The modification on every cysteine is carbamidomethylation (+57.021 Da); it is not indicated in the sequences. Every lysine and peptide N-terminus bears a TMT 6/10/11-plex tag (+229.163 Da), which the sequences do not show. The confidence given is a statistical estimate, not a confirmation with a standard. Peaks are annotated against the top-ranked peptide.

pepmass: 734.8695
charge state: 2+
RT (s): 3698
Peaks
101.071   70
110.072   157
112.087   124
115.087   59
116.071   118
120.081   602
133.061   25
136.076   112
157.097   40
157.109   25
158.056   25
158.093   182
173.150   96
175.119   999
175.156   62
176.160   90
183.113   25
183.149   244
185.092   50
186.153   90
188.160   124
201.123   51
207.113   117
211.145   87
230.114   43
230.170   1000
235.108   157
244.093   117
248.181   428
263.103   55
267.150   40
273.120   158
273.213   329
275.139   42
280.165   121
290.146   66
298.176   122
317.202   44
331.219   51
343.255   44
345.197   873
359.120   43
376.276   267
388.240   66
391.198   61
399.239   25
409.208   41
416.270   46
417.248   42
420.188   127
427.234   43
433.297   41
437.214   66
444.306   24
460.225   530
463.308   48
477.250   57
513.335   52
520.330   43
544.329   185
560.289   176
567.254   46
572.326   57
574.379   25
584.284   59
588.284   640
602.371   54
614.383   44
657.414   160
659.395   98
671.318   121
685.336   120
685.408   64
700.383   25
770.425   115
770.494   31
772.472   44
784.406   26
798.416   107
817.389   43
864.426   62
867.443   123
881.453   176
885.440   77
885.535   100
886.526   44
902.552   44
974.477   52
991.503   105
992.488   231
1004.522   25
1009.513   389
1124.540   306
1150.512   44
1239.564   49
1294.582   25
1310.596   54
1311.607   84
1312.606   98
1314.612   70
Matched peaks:
230.170	whole tag
175.119	y1
345.197	b1
588.284	b3
120.081	immonium F
460.225	b2
1009.513	y8
1124.540	y9
183.149	int(PI-CO)
992.488	y8-NH3
158.093	y1-NH3
560.289	a3
881.453	y7
273.120	y2-NH3
235.108	int(SF)
420.188	y3-NH3
112.087	immonium R-NH3
867.443	b6-H2O
298.176	int(PIS)
280.165	int(PIS-H2O)
671.318	y5
685.336	b4
207.113	int(SF-CO)
244.093	int(DQ)
770.425	a5
798.416	b5
991.503	y8-H2O
211.145	int(PI)
101.071	immonium Q
437.214	y3
290.146	y2
864.426	y7-NH3
584.284	y4
263.103	int(FD)
201.123	int(IS)
567.254	y4-NH3
317.202	a1
784.406	y6
157.109	y1-H2O
183.113	int(IS-H2O)
Putative peptide: N[Deamidated]DQPISFFDR
Estimated confidence: 0.99
Chemical formula: C63[13C]4H98N15[15N]O21; Intensity explained: 66%; Bonds covered: 9 of 9; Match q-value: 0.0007; Protein: Myomesin-3 (Myom3, A2ABU4); Observed mass: 1467.724 Da

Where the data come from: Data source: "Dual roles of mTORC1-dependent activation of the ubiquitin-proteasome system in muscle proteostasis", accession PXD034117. Source organism: Mus musculus. Experimental condition: material: skeletal muscle. Protease used: trypsin. Data acquired on Q Exactive HF.